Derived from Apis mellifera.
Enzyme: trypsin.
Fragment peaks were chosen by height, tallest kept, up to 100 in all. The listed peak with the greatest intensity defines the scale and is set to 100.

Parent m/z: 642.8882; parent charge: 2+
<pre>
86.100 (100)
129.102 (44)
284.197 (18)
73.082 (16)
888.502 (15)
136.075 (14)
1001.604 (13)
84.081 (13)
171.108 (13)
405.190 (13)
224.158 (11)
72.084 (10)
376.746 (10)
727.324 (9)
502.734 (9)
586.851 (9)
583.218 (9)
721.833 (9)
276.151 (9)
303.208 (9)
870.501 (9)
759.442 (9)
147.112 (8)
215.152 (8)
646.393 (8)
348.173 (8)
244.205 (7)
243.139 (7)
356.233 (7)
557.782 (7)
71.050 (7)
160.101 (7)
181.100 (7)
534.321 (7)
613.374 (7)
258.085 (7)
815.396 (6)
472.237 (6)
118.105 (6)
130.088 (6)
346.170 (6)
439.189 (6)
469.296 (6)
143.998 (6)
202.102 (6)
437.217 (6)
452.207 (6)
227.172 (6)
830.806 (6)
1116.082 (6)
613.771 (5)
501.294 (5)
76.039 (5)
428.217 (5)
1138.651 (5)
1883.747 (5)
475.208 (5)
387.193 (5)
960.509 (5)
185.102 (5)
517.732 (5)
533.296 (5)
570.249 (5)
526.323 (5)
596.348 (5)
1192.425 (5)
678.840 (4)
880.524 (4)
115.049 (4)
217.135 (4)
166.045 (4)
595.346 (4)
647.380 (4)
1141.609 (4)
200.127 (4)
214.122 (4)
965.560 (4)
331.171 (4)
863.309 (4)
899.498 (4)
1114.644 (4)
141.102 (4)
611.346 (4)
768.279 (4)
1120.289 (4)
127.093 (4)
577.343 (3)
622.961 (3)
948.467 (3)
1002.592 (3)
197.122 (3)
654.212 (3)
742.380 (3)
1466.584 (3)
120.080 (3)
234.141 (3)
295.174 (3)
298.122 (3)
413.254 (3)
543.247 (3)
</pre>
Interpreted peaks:
| m/z | ion |
|---|---|
| 147.112 | y1 +K |
| 276.151 | y2 +E |
| 405.190 | y3 +E |
| 533.296 | y4 +K |
| 646.393 | y5 +I |
| 759.442 | y6 +L |
| 888.502 | y7 +E |
| 1001.604 | y8 +L |
| 501.294 | y8^2+ |
| 1114.644 | y9 +I |
| 171.108 | b2 +IG |
| 284.197 | b3 +I |
| 526.323 | b5 +LE |
| 1138.651 | b10 |
| 129.102 | y1-H2O |
| 130.088 | y1-NH3 |
| 387.193 | y3-H2O |
| 870.501 | y7-H2O |
| 577.343 | y10-H2O^2+ |
| 469.296 | int ILEL |
| 84.081 | Imm-K-NH3 |
| 1002.592 | y8 isotope |
Best hit: IGILELIKEEK [0.99]
PTMs: none
Share of listed intensity explained: 29%
Organism: Apis mellifera
Residues whose order the peaks leave open: I1-G2